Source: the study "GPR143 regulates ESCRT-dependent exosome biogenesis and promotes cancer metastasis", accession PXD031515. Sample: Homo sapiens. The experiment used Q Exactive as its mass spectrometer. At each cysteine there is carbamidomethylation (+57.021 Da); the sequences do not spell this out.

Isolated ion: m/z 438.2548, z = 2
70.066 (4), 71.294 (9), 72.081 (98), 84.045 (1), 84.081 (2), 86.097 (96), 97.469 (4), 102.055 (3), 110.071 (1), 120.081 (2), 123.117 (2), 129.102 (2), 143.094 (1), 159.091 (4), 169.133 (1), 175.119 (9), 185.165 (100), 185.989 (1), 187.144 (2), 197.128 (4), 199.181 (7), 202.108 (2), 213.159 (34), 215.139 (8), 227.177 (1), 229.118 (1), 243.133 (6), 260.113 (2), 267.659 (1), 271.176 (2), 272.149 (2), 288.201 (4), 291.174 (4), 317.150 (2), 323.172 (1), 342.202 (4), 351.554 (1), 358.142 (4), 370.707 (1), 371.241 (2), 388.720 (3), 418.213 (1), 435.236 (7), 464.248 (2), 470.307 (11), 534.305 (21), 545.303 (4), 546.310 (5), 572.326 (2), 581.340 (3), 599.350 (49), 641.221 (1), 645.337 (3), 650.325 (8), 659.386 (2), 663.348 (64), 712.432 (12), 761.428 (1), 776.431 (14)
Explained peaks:
175.119	y1+
288.201	y2+
435.236	y3+
534.305	y4+
267.659	y4++
663.348	y5+
776.431	y6+
388.720	y6++
213.159	b2+
342.202	b3+
271.176	y2-NH3+
371.241	y3-CH4SO+
418.213	y3-NH3+
470.307	y4-CH4SO+
599.350	y5-CH4SO+
645.337	y5-H2O+
323.172	y5-H2O++
712.432	y6-CH4SO+
185.165	a2+
215.139	internal LE-CO
229.118	internal EV
243.133	internal LE
72.081	Imm-V
84.045	Imm-E-H2O
86.097	Imm-L/I
102.055	Imm-E
Assignment: VLEVM[Oxidation]LR
Posterior probability: 0.99
Calculated mass: 874.4946 Da | Precursor error: +0.5 ppm | From protein: TELO2-interacting protein 1 homolog (TTI1, O43156) | Location: 718-724